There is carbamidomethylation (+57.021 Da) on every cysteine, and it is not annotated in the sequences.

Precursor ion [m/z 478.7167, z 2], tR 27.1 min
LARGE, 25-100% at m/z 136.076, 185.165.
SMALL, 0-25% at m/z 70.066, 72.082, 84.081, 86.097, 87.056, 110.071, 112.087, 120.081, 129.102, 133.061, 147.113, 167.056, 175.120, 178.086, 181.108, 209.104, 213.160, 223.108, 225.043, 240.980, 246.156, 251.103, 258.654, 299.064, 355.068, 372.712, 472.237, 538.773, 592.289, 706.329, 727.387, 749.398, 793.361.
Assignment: YSNNTMAR (confidence 99%)
Modifications: none; Monoisotopic mass: 955.4182 Da; Mass error: +0.7 ppm; Explained intensity: 45%; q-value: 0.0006; Species: Pseudomonas aeruginosa; Neutral mass: 955.419 Da
Peak labels: y1+ 175.120 | y2+ 246.156 | y5+ 592.289 | y6+ 706.329 | y7+ 793.361 | b2+ 251.103 | a2+ 223.108 | N immonium 87.056 | R-NH3 immonium 112.087 | Y immonium 136.076

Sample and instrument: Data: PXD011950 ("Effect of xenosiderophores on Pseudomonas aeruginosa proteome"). Material from Pseudomonas aeruginosa PAO1 was analysed. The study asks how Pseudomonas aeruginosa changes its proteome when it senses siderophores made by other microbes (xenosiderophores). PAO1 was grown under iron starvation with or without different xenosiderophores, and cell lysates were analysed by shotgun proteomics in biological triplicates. Recorded for this sample: strain: PAO1; material: cell lysate; medium: iron-starvation medium. Proteins were proteolysed with trypsin. Note that the instrument was Q Exactive.